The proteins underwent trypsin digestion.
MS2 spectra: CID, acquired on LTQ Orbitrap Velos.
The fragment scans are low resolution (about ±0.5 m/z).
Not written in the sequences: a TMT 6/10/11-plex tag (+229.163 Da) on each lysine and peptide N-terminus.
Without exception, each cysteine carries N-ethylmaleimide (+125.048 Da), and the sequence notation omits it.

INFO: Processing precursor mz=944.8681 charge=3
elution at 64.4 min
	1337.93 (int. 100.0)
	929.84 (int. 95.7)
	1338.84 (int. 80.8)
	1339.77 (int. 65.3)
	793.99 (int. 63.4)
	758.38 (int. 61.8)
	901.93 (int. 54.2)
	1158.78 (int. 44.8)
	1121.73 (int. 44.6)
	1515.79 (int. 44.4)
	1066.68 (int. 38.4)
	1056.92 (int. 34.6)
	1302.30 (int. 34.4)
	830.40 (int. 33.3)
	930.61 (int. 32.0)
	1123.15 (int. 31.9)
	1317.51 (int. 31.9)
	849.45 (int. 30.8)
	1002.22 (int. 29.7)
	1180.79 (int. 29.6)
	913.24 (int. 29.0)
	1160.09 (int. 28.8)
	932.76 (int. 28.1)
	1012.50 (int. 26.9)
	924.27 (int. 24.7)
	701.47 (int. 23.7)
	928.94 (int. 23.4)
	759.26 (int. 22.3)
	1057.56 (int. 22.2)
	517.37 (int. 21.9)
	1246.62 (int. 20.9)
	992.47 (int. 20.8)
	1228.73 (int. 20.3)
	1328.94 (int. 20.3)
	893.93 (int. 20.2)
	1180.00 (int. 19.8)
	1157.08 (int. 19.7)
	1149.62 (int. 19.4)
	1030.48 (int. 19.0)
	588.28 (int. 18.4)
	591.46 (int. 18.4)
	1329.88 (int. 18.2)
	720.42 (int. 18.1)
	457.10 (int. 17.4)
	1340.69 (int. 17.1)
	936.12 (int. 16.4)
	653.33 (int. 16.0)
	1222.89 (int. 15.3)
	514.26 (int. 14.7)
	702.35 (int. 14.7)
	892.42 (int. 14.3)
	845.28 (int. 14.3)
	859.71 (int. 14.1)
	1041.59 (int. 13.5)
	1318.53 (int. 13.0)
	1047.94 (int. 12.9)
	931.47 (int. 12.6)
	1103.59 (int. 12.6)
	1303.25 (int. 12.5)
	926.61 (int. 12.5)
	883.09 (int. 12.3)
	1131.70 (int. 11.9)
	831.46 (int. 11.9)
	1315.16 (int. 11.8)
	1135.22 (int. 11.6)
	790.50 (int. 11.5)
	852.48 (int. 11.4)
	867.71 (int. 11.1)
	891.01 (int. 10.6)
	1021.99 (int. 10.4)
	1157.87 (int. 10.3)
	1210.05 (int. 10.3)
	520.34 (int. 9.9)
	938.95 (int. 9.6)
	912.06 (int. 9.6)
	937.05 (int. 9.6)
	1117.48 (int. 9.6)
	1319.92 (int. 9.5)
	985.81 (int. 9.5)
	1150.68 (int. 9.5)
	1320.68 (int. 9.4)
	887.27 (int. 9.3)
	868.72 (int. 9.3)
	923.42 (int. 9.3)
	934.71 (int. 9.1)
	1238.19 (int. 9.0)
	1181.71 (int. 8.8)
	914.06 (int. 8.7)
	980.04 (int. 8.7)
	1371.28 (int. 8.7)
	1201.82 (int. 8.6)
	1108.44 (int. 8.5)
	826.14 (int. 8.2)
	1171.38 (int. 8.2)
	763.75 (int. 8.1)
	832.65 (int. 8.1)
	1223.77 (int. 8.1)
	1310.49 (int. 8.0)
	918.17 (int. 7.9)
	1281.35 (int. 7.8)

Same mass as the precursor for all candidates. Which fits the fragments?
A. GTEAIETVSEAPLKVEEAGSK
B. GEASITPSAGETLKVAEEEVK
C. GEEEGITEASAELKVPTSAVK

GTEAIETVSEAPLKVEEAGSK (A). Matched b and y ions by option: 28 for A, 4 for B and 5 for C.

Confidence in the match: near certain, 99%
Annotated peaks:
m/z 520.34: y3
m/z 591.46: y4
m/z 720.42: y5
m/z 849.45: y6
m/z 1515.79: y10
m/z 758.38: y10^2
m/z 793.99: y11^2
m/z 901.93: y13^2
m/z 1002.22: y15^2
m/z 1066.68: y16^2
m/z 1123.15: y17^2
m/z 1158.78: y18^2
m/z 588.28: b4
m/z 701.47: b5
m/z 830.40: b6
m/z 1030.48: b8
m/z 1117.48: b9
m/z 1246.62: b10
m/z 1317.51: b11
m/z 992.47: b15^2
m/z 1056.92: b16^2
m/z 1121.73: b17^2
m/z 1157.08: b18^2
m/z 1012.50: b8-H2O
m/z 938.95: p-H2O^3
m/z 831.46: b6+i
m/z 1318.53: b11+i